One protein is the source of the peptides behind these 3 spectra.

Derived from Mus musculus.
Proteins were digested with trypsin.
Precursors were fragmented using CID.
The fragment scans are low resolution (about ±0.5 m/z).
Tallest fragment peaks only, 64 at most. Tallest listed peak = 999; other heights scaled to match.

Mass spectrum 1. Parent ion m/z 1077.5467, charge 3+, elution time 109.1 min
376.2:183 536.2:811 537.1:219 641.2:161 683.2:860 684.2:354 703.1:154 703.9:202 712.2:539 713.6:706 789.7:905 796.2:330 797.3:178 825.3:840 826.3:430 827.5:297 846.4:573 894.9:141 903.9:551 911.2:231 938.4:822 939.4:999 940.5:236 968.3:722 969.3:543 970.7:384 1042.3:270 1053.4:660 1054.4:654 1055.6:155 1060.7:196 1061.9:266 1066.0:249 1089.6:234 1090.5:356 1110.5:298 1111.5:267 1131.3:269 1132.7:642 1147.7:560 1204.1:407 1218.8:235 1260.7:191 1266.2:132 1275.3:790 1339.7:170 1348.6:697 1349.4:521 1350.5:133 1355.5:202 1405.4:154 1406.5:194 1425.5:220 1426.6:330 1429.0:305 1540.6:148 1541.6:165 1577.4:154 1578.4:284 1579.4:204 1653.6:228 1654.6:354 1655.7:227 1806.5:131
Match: (tmt)-VAQLALLDGPFADLGDGGC(cam)YGDLFC(cam)K(tmt) (firm)
Peak annotations: 376.2 [y1], 536.2 [y2], 683.2 [y3], 796.2 [y4], 911.2 [y5], 968.3 [y6], 1131.3 [y7], 1348.6 [y9], 1405.4 [y10], 703.1 [y10^2], 1577.4 [y12], 939.4 [y15^2], 1060.7 [y17^2], 1089.6 [y18^2], 641.2 [b4], 712.2 [b5], 825.3 [b6], 938.4 [b7], 1053.4 [b8], 1110.5 [b9], 1425.5 [b12], 1540.6 [b13], 1653.6 [b14], 970.7 [b18^2], 537.1 [y2 iso1], 684.2 [y3 iso1], 797.3 [y4 iso1], 826.3 [b6 iso1], 969.3 [y6 iso1], 1349.4 [y9 iso1], 1541.6 [b13 iso1]

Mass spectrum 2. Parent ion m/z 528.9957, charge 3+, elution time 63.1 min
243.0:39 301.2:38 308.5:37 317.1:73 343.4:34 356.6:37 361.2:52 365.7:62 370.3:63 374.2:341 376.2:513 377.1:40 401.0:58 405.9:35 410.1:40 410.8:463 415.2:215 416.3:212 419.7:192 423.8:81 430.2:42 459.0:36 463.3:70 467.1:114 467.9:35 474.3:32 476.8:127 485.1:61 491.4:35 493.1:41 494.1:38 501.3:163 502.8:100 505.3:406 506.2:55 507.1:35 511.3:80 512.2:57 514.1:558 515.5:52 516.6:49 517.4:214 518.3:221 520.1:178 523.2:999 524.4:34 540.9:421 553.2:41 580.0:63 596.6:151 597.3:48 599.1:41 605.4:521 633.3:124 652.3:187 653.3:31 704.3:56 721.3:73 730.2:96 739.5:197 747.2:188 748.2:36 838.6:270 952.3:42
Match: (tmt)-LPLVSVNQEK(tmt) (firm)
Peak annotations: 376.2 [y1], 505.3 [y2], 633.3 [y3], 747.2 [y4], 374.2 [y4^2], 423.8 [y5^2], 467.1 [y6^2], 343.4 [b1], 553.2 [b3], 652.3 [b4], 739.5 [b5], 370.3 [b5^2], 838.6 [b6], 419.7 [b6^2], 476.8 [b7^2], 540.9 [b8^2], 605.4 [b9^2], 410.8 [b6-H2O^2], 523.2 [parent-H2O^3], 377.1 [y1 iso1], 506.2 [y2 iso1], 653.3 [b4 iso1], 748.2 [y4 iso1]

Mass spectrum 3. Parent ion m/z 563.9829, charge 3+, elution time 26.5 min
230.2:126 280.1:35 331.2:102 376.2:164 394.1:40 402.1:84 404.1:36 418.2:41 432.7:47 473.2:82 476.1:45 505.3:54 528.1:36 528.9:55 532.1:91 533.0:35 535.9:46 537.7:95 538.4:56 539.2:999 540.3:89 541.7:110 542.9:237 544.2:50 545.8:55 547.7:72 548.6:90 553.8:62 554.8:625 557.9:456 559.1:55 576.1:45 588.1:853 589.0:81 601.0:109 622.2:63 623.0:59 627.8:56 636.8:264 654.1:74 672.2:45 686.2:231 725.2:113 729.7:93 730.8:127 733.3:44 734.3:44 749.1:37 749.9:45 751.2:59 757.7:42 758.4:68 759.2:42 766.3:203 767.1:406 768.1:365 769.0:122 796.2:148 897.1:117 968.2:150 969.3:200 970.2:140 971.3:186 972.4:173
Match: (tmt)-K(tmt)YGGSYSAVSGR (firm)
Peak annotations: 418.2 [y4], 557.9 [b6^2], 636.8 [b8^2], 686.2 [b9^2], 729.7 [b10^2], 758.4 [b11^2]

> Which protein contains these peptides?
Calcium-activated potassium channel subunit alpha-1 (Kcnma1, Q08460).

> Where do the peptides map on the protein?
KYGGSYSAVSGR (396-407), LPLVSVNQEK (957-966), VAQLALLDGPFADLGDGGCYGDLFCK (1073-1098).

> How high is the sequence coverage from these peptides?
48 of 1209 amino acid residues (4%).